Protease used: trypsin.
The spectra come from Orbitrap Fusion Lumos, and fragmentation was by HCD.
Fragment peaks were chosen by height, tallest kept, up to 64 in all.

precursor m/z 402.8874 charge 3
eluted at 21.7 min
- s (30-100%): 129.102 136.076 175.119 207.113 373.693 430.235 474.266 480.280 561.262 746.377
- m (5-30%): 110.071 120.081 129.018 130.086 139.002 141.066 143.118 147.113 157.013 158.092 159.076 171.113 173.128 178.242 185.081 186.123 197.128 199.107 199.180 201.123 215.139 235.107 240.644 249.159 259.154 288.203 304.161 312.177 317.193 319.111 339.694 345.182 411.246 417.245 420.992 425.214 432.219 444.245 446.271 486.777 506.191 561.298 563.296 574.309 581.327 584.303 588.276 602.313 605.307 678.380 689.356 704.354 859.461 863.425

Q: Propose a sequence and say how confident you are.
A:
#1 AYLLGKEDAAR | confident, 99%

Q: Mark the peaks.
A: {"y1": 175.119, "y3": 317.193, "y4": 432.219, "y5": 561.262, "y6": 689.356, "y6²⁺": 345.182, "y7": 746.377, "y7²⁺": 373.693, "y8": 859.461, "y8²⁺": 430.235, "y9²⁺": 486.777, "b2": 235.107, "y1-NH3": 158.092, "a2": 207.113, "internal LG-CO": 143.118, "internal LG": 171.113, "internal GK": 186.123, "immonium Y": 136.076}

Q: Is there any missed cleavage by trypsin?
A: 1 missed: after K6.

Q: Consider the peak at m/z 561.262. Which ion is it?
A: Assignment for m/z 561.262: y5, i.e. the last 5 residues (EDAAR), charge 1+.

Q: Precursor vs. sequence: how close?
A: Theory gives m/z 402.8874; the error is then -0.1 ppm.

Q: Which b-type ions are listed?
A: b2.